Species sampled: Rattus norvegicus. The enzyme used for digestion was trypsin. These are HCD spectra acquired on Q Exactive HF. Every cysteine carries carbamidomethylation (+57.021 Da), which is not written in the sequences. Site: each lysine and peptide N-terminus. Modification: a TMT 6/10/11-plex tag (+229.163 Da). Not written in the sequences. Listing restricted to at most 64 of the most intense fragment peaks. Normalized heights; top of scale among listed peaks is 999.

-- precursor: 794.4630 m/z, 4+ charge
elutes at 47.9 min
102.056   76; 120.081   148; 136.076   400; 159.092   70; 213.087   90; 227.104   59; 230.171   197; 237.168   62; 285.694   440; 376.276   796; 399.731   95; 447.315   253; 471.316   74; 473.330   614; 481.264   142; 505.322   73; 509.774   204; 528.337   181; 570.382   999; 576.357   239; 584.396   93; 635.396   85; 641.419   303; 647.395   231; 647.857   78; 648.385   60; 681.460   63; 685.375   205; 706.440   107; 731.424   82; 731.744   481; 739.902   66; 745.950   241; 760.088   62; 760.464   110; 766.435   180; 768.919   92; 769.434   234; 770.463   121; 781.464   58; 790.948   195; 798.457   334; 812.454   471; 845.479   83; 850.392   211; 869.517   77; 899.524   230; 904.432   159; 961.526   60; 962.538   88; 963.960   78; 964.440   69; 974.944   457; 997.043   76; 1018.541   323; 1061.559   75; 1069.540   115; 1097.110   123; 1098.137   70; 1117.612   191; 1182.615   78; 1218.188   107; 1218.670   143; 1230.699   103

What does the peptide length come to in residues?
It contains 22 residues.

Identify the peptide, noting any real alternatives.
AAVLWEPHKPFTIEDIEVAPPK
Estimated confidence: 99%

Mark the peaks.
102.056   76 [imm. E]; 120.081   148 [imm. F]; 136.076   400 [n/a]; 159.092   70 [imm. W]; 213.087   90 [n/a]; 227.104   59 [EP internal]; 230.171   197 [cleaved tag]; 237.168   62 [y2^2+]; 285.694   440 [y3^2+]; 376.276   796 [y1]; 399.731   95 [n/a]; 447.315   253 [n/a]; 471.316   74 [b3]; 473.330   614 [y2]; 481.264   142 [n/a]; 505.322   73 [n/a]; 509.774   204 [n/a]; 528.337   181 [n/a]; 570.382   999 [y3]; 576.357   239 [n/a]; 584.396   93 [b4]; 635.396   85 [n/a]; 641.419   303 [y4]; 647.395   231 [n/a]; 647.857   78 [n/a]; 648.385   60 [n/a]; 681.460   63 [n/a]; 685.375   205 [n/a]; 706.440   107 [n/a]; 731.424   82 [n/a]; 731.744   481 [b15^3+]; 739.902   66 [n/a]; 745.950   241 [b9^2+]; 760.088   62 [n/a]; 760.464   110 [n/a]; 766.435   180 [n/a]; 768.919   92 [n/a]; 769.434   234 [b16^3+]; 770.463   121 [n/a]; 781.464   58 [n/a]; 790.948   195 [n/a]; 798.457   334 [n/a]; 812.454   471 [b17^3+]; 845.479   83 [b18^3+]; 850.392   211 [n/a]; 869.517   77 [n/a]; 899.524   230 [b6]; 904.432   159 [n/a]; 961.526   60 [n/a]; 962.538   88 [n/a]; 963.960   78 [n/a]; 964.440   69 [n/a]; 974.944   457 [n/a]; 997.043   76 [n/a]; 1018.541   323 [n/a]; 1061.559   75 [n/a]; 1069.540   115 [n/a]; 1097.110   123 [b15^2+]; 1098.137   70 [n/a]; 1117.612   191 [n/a]; 1182.615   78 [n/a]; 1218.188   107 [b17^2+]; 1218.670   143 [n/a]; 1230.699   103 [n/a]

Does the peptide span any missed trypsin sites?
No.

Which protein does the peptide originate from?
Alcohol dehydrogenase 1 (Adh1, P06757), residues 12 to 33 (shared; other genes: 2).

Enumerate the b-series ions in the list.
b3, b4, b6, b9, b15, b16, b17 and b18.

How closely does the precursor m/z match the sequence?
From the calculated m/z, 794.4597, an error of +4.1 ppm follows.